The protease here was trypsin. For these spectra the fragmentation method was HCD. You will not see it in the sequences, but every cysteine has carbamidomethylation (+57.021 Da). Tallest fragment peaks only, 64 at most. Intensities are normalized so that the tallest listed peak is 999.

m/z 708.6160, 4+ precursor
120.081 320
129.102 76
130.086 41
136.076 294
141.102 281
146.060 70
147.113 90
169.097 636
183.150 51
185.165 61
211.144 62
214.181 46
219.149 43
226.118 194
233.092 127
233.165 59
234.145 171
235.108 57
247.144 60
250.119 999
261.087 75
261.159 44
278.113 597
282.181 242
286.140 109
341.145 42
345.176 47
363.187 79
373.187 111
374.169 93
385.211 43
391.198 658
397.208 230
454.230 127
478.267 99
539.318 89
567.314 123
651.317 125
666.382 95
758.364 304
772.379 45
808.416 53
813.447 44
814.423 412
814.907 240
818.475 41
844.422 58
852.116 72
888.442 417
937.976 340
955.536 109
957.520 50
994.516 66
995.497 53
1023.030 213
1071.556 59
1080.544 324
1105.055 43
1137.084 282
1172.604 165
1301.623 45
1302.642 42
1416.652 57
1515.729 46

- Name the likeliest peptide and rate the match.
  NYLPAIN[+0.9840]GIVFLVDCADHSRLVESK
How sure: 99%

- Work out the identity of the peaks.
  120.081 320 immonium F
129.102 76 y1-H2O+
130.086 41 y1-NH3+
136.076 294 immonium Y
141.102 281 internal-PA-CO
146.060 70 unassigned
147.113 90 y1+
169.097 636 internal-PA
183.150 51 internal-LP-CO
185.165 61 unassigned
211.144 62 internal-LP
214.181 46 unassigned
219.149 43 internal-VF-CO
226.118 194 unassigned
233.092 127 unassigned
233.165 59 internal-FL-CO
234.145 171 y2+
235.108 57 unassigned
247.144 60 internal-VF
250.119 999 a2+
261.087 75 b2-NH3+
261.159 44 internal-FL
278.113 597 b2+
282.181 242 internal-LPA
286.140 109 internal-IN[+0.9840]G
341.145 42 unassigned
345.176 47 y3-H2O+
363.187 79 y3+
373.187 111 b3-H2O+
374.169 93 b3-NH3+
385.211 43 internal-N[+0.9840]GIV
391.198 658 b3+
397.208 230 internal-PAIN[+0.9840]
454.230 127 internal-PAIN[+0.9840]G
478.267 99 y8++
539.318 89 unassigned
567.314 123 internal-PAIN[+0.9840]GI
651.317 125 y11++
666.382 95 unassigned
758.364 304 y13++
772.379 45 unassigned
808.416 53 unassigned
813.447 44 unassigned
814.423 412 y22+++
814.907 240 y14++
818.475 41 y7+
844.422 58 b8+
852.116 72 y23+++
888.442 417 y15++
937.976 340 y16++
955.536 109 y8+
957.520 50 unassigned
994.516 66 y17++
995.497 53 unassigned
1023.030 213 y18++
1071.556 59 unassigned
1080.544 324 y19++
1105.055 43 unassigned
1137.084 282 y20++
1172.604 165 y21++
1301.623 45 y11+
1302.642 42 unassigned
1416.652 57 y12+
1515.729 46 y13+

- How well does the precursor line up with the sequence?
  Theoretical m/z 708.6154; mass error +0.9 ppm.

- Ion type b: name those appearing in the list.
  b2, b3 and b8.

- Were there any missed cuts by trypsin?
  Total missed: 1 (after R20).